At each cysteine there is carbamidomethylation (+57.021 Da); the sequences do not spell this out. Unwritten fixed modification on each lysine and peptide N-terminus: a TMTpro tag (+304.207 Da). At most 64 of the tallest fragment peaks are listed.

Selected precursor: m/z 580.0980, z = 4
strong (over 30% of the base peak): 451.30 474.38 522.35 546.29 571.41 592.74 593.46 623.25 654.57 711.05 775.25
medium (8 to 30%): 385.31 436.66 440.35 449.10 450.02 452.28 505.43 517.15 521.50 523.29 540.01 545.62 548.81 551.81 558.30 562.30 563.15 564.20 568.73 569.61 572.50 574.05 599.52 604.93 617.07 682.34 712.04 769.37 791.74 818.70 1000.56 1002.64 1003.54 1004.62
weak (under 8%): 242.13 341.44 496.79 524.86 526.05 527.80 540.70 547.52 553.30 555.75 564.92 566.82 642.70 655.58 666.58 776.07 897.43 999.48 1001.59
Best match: KIEATGVIQSCAK
ID confidence: 99%
Other possibilities: none
Chemical formula: C83[13C]21H180N20[15N]6O29S
Calculated mass: 2316.3657 Da
Explained intensity: 37%
Precursor neutral mass: 2316.363 Da
Matched peaks: 385.31: y4(2+), 451.30: y1, 452.28: y1 iso1, 496.79: y6-H2O(2+), 522.35: y2, 523.29: y2 iso1, 526.05: b4(2+), 604.93: b6(2+), 654.57: b7(2+), 682.34: y3, 711.05: b8(2+), 769.37: y4, 775.25: b9(2+), 818.70: b10(2+), 897.43: y5

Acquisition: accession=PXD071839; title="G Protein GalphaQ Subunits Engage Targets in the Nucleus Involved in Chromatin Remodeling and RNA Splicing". Source organism: Homo sapiens. Sample details: strain: HEK293A; material: cells; extract: streptavidin pulldown of biotinylated proteins; multiplexed conditions: Galphaq(Q209L)-TurboID, Galphaq(wild type)-TurboID, TurboID-CaaX control. Cleavage enzyme: trypsin. The measurements used Orbitrap Fusion as the mass spectrometer and CID for fragmentation. Fragment m/z values are accurate only to about 0.5.